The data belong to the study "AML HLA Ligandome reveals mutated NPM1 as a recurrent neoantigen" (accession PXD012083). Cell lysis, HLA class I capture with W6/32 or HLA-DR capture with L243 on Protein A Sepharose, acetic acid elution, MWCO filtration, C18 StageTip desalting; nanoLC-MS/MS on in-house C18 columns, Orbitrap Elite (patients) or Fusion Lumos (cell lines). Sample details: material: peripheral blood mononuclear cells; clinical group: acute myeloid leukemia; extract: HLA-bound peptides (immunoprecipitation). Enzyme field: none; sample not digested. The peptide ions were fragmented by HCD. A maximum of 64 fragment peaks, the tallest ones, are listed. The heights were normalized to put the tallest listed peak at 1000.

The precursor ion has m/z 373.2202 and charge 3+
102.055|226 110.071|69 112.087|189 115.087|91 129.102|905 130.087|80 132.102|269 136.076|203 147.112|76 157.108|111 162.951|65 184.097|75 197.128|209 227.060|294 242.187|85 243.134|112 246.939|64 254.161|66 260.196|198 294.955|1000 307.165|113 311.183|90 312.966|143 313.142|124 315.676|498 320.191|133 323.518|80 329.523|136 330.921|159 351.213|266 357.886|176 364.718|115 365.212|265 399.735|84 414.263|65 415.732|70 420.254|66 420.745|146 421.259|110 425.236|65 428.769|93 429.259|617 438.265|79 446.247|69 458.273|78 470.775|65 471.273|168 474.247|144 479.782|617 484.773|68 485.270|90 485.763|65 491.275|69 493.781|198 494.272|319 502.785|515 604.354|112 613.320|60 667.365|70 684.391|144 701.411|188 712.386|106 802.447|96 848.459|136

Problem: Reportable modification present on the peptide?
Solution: None.

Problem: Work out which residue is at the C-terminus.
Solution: L/I (leucine or isoleucine).

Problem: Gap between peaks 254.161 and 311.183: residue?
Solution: The peaks are 57.022 apart, matching glycine (G) with residue mass 57.021.

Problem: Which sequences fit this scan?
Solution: RPGYRVKEI (99%)

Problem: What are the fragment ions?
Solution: b(7)++ = 429.259, b(5)++ = 315.676, y(1) = 132.102, b(6)++ = 365.212, immonium E = 102.055, immonium Y = 136.076, b(8)++ = 493.781, immonium R-NH3 = 112.087, int PGYRVK = 701.411, b(7)-NH3++ = 420.745, b(4) = 474.247, b(5)-NH3++ = 307.165, y(2)-H2O = 243.134, b(6)-NH3 = 712.386, b(8)-NH3++ = 485.270, b(3) = 311.183, b(8)-H2O++ = 484.773, b(2) = 254.161, b(7)-H2O++ = 420.254, b(5)-NH3 = 613.320

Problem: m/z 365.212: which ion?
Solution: The annotation at m/z 365.212 is b(6)++, which stands for the first 6 residues (RPGYRV), charge 2+.

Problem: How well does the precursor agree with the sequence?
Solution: That is an error of -1.4 ppm, since the calculated m/z is 373.2207.

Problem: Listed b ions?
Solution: b2, b3, b4, b5, b6, b7 and b8.

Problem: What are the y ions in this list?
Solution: y1.